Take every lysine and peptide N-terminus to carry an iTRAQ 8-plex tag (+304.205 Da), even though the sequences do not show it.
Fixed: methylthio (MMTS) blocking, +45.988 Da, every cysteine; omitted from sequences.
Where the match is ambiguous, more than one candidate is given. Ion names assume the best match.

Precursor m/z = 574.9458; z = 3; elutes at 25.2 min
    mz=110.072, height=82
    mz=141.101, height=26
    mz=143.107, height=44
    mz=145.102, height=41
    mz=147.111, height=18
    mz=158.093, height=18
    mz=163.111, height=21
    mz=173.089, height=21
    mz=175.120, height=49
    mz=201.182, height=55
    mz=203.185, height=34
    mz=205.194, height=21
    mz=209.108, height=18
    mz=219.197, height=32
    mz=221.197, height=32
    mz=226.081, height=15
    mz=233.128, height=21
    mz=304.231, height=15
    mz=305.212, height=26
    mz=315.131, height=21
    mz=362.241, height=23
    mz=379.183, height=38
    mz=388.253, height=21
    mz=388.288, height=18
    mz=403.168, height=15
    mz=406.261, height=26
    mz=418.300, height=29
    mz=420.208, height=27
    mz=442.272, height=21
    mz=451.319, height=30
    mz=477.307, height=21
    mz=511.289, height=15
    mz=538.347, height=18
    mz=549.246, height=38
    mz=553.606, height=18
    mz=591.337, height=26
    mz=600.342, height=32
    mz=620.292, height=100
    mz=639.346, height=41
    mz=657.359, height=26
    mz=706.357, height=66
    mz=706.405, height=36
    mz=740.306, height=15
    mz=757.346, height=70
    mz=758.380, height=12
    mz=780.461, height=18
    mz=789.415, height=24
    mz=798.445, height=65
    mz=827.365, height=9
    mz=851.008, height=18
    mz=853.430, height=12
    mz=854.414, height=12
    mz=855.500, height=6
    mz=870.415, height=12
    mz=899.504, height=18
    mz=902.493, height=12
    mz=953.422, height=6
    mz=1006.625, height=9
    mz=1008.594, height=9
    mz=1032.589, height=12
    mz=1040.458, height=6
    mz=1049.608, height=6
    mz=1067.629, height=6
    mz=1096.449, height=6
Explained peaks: {"y_1": 175.120, "y_3": 420.208, "y_4": 549.246, "y_5": 620.292, "y_6": 757.346, "y_7": 870.415, "b_1": 406.261, "b_3": 591.337, "b_4": 706.357, "y_1-NH3": 158.093, "y_3-NH3": 403.168, "y_6-NH3": 740.306, "b_6-CH4SO": 902.493, "internal-AEN": 315.131, "imm(H)": 110.072, "tag ion": 305.212}
Match: TANDM(ox)IHAENMR
How sure: very high, 99%
Also possible: nothing close
Modified residues: oxidation on M5; Calculated mass: 1721.8132 Da; Precursor error: +1.4 ppm; Explained intensity: 36%; Taxon: Homo sapiens; Observed mass: 1721.816 Da

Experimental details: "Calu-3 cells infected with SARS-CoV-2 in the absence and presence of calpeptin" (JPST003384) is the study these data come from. The specimen is from Homo sapiens. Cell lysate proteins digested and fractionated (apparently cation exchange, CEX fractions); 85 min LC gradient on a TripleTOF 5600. Recorded for this sample: strain: Calu-3; material: cells. The digesting enzyme was trypsin. Instrument for these spectra: TripleTOF 5600.